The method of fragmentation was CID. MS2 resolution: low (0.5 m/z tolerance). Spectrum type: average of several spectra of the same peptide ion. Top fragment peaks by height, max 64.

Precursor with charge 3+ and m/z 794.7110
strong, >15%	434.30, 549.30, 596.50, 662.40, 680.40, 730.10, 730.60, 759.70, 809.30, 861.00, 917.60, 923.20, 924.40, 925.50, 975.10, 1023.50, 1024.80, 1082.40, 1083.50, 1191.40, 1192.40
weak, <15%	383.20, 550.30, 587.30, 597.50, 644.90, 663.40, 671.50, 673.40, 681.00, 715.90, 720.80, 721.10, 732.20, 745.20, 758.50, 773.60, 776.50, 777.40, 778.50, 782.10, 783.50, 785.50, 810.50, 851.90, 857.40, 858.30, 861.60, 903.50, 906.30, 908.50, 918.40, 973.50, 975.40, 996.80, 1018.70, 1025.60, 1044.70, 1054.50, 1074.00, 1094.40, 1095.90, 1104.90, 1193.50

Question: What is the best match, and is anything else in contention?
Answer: FADGFMIHSGQPAVDFIDSATR (0.99)

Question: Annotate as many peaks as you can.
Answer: 434.30 [y4]; 549.30 [y5]; 550.30 [y5 M+1]; 587.30 [b11-H2O²⁺ or y11-H2O²⁺]; 596.50 [y11²⁺ or b11²⁺]; 644.90 [b12²⁺]; 662.40 [y6]; 663.40 [y6 M+1]; 671.50 [b13-H2O²⁺]; 680.40 [b13²⁺]; 720.80 [b14-H2O²⁺]; 730.10 [b14²⁺]; 732.20 [y14²⁺]; 809.30 [y7]; 851.90 [b16-H2O²⁺]; 857.40 [y16²⁺]; 861.00 [b16²⁺]; 906.30 [y8-H2O]; 908.50 [b17-H2O²⁺]; 917.60 [b17²⁺]; 923.20 [y17²⁺]; 924.40 [y8]; 925.50 [y8 M+1]; 975.10 [b18²⁺]; 996.80 [y18²⁺]; 1018.70 [b19²⁺]; 1023.50 [y9]; 1024.80 [y19²⁺]; 1082.40 [y20²⁺]; 1094.40 [y10]; 1191.40 [b11 or y11]

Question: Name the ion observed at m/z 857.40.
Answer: m/z 857.40, ion y16²⁺, the last 16 residues (IHSGQPAVDFIDSATR), charge 2+.

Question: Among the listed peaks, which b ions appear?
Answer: b12, b13, b14, b16, b17, b18 and b19.